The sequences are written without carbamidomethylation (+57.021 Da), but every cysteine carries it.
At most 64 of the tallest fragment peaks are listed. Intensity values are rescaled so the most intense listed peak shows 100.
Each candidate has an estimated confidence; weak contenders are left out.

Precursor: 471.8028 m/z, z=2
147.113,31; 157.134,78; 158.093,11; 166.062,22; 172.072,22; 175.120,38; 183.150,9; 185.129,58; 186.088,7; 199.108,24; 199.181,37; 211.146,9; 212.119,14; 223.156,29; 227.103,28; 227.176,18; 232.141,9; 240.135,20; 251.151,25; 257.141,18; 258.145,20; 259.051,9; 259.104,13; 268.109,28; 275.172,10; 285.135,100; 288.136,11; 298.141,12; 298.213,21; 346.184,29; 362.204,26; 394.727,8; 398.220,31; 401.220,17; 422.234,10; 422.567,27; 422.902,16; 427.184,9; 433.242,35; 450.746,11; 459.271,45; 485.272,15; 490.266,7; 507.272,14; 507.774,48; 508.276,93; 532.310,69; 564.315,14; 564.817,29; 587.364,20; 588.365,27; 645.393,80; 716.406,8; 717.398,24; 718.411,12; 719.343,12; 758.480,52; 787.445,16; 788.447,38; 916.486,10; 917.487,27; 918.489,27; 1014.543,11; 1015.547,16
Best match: ALIIVASQK
Reliability: 0.99
Not ruled out: none
Monoisotopic mass: 941.5910 Da; Intensity explained: 29%; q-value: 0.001; Protein: Uncharacterized protein (CHLRE_09g395700v5, A0A2K3DD72); Residues: 460-468
Fragment annotation: 147.113 = y1, 157.134 = a2, 185.129 = b2, 258.145 = y2-NH3, 275.172 = y2, 298.213 = b3, 362.204 = y3, 433.242 = y4, 532.310 = y5, 645.393 = y6, 758.480 = y7
Another precursor seems to contribute: FHLPEAEKLNGR (3+, m/z 470.92): 175.120 = y1, 232.141 = y2, 285.135 = b2, 346.184 = y3, 398.220 = b3, 459.271 = y4, 587.364 = y5, 716.406 = y6, 787.445 = y7, 916.486 = y8

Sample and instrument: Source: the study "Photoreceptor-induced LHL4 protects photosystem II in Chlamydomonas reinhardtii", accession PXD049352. The origin of the sample is Chlamydomonas reinhardtii. Mildly lysed cells crosslinked with DMTMM, thylakoids purified and separated by BN-PAGE; LHL4 bands excised, re-crosslinked, in-gel digested; 180 min LC gradient, Orbitrap Exploris 480, stepped HCD, charge 3-8. Proteins were digested with trypsin. The mass spectrometer was Orbitrap Exploris 480.